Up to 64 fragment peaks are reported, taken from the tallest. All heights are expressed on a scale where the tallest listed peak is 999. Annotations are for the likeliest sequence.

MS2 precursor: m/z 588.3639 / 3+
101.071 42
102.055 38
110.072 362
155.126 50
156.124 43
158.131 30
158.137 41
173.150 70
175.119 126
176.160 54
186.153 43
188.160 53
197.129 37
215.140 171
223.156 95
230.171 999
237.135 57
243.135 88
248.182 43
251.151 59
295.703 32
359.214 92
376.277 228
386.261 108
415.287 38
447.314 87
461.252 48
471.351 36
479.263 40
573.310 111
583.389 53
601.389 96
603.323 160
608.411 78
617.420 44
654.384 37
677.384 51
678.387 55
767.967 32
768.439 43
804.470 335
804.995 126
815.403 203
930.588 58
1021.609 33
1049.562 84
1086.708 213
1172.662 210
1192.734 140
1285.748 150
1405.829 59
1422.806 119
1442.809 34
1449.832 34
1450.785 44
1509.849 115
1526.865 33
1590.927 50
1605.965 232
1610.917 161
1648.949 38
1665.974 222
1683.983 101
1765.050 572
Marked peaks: intact tag (230.171), y1 (376.277), b2 (415.287), y2 (447.314), y4 (601.389), b4 (677.384), y7 (1086.708)
Possible identities:
1. GK[+229.1629]FDGAK[+229.1629]GPAK[+229.1629] | fair, 75%
2. anything else | speculative, 25%

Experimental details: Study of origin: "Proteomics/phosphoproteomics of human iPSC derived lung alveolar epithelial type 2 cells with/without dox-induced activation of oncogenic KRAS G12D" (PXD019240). The sample is from Homo sapiens. Sample details: strain: iPSC line with NKX2-1 GFP and SFTPC tdTomato reporters; material: iPSC-derived alveolar epithelial type 2 cells; genotype: doxycycline-inducible KRAS G12D in AAVS1; extract: whole proteome; tmt mix: doxycycline vs vehicle. The proteins were cleaved with trypsin. What were the spectra measured on? Q Exactive HF-X. Processing: isotope clusters collapsed and converted to charge 1; other peaks left as measured.